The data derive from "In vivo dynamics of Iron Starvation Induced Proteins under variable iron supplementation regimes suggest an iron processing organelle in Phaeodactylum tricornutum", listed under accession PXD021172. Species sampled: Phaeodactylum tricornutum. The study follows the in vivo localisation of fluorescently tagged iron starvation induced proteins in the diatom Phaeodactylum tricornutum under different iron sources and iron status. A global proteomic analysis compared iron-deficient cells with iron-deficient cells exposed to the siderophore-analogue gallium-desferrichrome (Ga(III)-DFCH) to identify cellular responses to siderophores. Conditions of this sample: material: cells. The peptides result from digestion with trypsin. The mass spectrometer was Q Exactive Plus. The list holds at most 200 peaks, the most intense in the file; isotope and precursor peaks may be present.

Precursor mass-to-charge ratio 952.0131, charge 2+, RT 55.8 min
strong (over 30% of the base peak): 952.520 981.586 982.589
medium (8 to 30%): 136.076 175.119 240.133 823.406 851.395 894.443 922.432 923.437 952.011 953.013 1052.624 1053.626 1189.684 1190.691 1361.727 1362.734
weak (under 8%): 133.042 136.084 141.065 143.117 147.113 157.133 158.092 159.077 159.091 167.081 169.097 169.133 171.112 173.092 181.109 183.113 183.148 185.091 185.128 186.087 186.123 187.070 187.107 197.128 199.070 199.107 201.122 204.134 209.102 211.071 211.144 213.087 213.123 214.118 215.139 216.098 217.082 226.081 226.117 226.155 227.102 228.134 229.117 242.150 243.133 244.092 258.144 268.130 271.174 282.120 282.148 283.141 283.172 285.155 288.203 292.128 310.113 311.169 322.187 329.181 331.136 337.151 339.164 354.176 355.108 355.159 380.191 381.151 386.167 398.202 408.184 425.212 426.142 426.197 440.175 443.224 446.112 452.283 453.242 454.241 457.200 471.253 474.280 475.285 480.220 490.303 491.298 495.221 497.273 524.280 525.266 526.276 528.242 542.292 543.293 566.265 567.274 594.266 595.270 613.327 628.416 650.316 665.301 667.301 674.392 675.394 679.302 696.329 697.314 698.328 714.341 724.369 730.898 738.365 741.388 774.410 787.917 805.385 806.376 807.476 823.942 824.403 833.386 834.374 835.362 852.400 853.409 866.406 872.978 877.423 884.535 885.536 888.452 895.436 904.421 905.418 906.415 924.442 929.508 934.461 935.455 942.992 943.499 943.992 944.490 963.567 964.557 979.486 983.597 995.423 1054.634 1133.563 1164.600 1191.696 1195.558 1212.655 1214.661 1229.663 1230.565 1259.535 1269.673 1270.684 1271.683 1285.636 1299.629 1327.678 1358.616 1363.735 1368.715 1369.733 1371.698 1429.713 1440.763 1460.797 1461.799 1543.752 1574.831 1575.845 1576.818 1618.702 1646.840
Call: ASVANVD(cam)HAPPLSIWLR
Certainty: 0.90
Modified residues: carbamidomethylation on D7 | Monoisotopic mass: 1902.0112 Da | Precursor mass error: +0.2 ppm | Share of listed intensity explained: 75% | Bond coverage: 13 of 16 | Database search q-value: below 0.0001 | Observed mass: 1902.012 Da | Stretches of unproven order: A1-S2, P11-L12, S13-I14
Fragment ions:
* 981.586 = y8
* 982.589 = y8 isotope
* 952.520 = p^2 isotope
* 1052.624 = y9
* 952.011 = p^2
* 922.432 = b9
* 1361.727 = y11
* 175.119 = y1
* 1189.684 = y10
* 1362.734 = y11 isotope
* 1053.626 = y9 isotope
* 851.395 = b8
* 240.133 = b3-H2O
* 1190.691 = y10 isotope
* 823.406 = a8
* 923.437 = b9 isotope
* 894.443 = a9
* 964.557 = y8-NH3
* 983.597 = y8 2nd isotope
* 852.400 = b8 isotope
* 474.280 = y3
* 310.113 = internal D(cam)H
* 884.535 = y7
* 381.151 = internal D(cam)HA
* 183.148 = internal PL-CO
* 258.144 = b3
* 159.091 = W immonium
* 285.155 = internal VAN
* 1574.831 = y13
* 329.181 = b4
* 905.418 = b9-NH3
* 542.292 = b6
* 943.992 = p-NH3^2 isotope
* 186.087 = internal AN
* 834.374 = b8-NH3
* 443.224 = b5
* 1461.799 = y12 isotope
* 1460.797 = y12
* 824.403 = a8 isotope
* 943.499 = p-NH3^2
* 186.123 = internal NV-CO
* 1575.845 = y13 isotope
* 1363.735 = y11 2nd isotope
* 904.421 = b9-H2O
* 885.536 = y7 isotope
* 143.117 = internal VA-CO
* 214.118 = internal NV
* 171.112 = internal VA
* 833.386 = b8-H2O
* 288.203 = y2
* 1054.634 = y9 2nd isotope
* 158.092 = y1-NH3
* 714.341 = b7
* 425.212 = b5-H2O
* 674.392 = y5
* 209.102 = internal HA
* 924.442 = b9 2nd isotope
* 169.097 = internal AP
* 480.220 = internal VD(cam)HA
* 697.314 = b7-NH3
* 944.490 = p-NH3^2 2nd isotope
* 282.120 = internal D(cam)H-CO
* 159.077 = b2
* 1191.696 = y10 2nd isotope
* 524.280 = b6-H2O
* 201.122 = internal LS
* 525.266 = b6-NH3
* 787.917 = y13^2
* 141.065 = b2-H2O
* 211.144 = internal PL
* 853.409 = b8 2nd isotope
* 650.316 = b13-NH3^2
* 187.107 = internal SV
* 457.200 = internal ANVD(cam)
* 872.978 = y15^2
* 491.298 = y8^2
* 271.174 = y2-NH3
* 183.113 = internal LS-H2O
* 696.329 = b7-H2O
* 1299.629 = b13-NH3
* 963.567 = y8-H2O
* 906.415 = b9-NH3 isotope
* 311.169 = b4-H2O
* 730.898 = y12^2
* 386.167 = internal NVD(cam)
* 475.285 = y3 isotope
* 543.293 = b6 isotope
* 675.394 = y5 isotope
* 181.109 = internal HA-CO